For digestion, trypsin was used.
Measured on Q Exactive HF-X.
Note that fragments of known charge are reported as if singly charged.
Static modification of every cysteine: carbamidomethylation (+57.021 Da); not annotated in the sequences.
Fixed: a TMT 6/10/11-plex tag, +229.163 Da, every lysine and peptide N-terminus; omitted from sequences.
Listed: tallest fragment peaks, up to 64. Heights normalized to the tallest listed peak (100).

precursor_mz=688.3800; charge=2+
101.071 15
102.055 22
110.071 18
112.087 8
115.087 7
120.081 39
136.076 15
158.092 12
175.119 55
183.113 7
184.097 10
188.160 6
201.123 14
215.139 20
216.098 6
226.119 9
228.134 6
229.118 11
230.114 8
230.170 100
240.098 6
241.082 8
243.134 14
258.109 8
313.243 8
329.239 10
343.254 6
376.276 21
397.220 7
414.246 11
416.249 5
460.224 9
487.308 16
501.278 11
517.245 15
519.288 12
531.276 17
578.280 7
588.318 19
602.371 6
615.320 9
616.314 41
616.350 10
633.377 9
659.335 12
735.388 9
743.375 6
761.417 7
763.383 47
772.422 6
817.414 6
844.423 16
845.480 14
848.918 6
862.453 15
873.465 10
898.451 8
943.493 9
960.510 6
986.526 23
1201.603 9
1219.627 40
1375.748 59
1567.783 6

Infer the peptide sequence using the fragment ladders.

Precursor m/z = 688.3800, charge = 2+, neutral mass = 1374.745 Da.

y series, read from the C-terminus, beginning at water plus a proton (19.018):
y1 175.119: +156.101 = R
y? 845.480: +670.361 = a stretch that the mass alone does not identify
y? 960.510: +115.030 = D
Step from the final y ion to the whole peptide (MH+): 415.24 = W with the terminal +229.16

b fragments, read from the N-terminus, starting with one proton (1.007):
b1 416.249: +415.242 = W with the terminal +229.16
b2 531.276: +115.027 = D
b3 659.335: +128.059 = Q
b4 772.422: +113.087 = L/I
b5 873.465: +101.043 = T

b 873.465 plus y 175.119 differs from the neutral mass plus two protons by 328.18 = a stretch that the mass alone does not identify

So far the sequence reads WDQLT<gap 328.18>R, with masses in place of the unread parts. I and L are not distinguished.

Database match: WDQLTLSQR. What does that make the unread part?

LSQ accounts for the 328.18 gap (calc. 328.175).
Whole peptide: calculated 1374.746 Da, measured 1374.745.

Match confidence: 99%
Assignments:
cleaved tag 230.170
parent+ 1375.748
y1+ 175.119
b2+ 531.276
imm(Q) 101.071
y7+ 845.480
y1-NH3+ 158.092
b3+ 659.335
b5+ 873.465
y8-NH3+ 943.493
imm(R-NH3) 112.087
y8+ 960.510
b4+ 772.422
b1+ 416.249